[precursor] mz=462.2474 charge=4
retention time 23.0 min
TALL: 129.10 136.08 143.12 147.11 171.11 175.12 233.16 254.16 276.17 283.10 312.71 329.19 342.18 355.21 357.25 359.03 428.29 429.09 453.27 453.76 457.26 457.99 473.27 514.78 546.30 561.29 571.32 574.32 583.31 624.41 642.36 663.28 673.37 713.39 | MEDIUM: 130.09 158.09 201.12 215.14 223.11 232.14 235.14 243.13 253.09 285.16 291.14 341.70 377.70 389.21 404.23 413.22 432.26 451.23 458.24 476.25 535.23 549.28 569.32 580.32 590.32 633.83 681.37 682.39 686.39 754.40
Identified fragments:
y1 +R 175.12
y2 +T 276.17
y4 +AE 476.25
y6 +PL 686.39
y8 2+ +AR 457.26
y9 2+ +D 514.78
y10 2+ +H 583.31
y10 3+ 389.21
y11 2+ +T 633.83
b2 +RP 254.16
b3 +T 355.21
b5 +PQ 580.32
b6 +T 681.37
y1-NH3 158.09
y5-H2O 571.32
precursor-NH3 4+ 457.99
precursor-NH3 4+ isotope 458.24
ID: RPTPQTHDARPLAETR
Confidence: 99%
Not ruled out: none
Theoretical neutral mass: 1844.9605 Da | Intensity explained: 27% | Protein match: High-temperature-induced dauer-formation protein (TGGT1_235490, S7URK2) | Taxon: Toxoplasma gondii | Order not fixed by the main ion series: R1-P2, P4-Q5, A9-R10, P11-L12, A13-E14

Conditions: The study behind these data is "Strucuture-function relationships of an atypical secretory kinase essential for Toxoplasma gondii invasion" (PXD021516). The origin of the sample is Toxoplasma gondii GT1. Proteins were digested with trypsin. The measurements were made on Q Exactive Plus.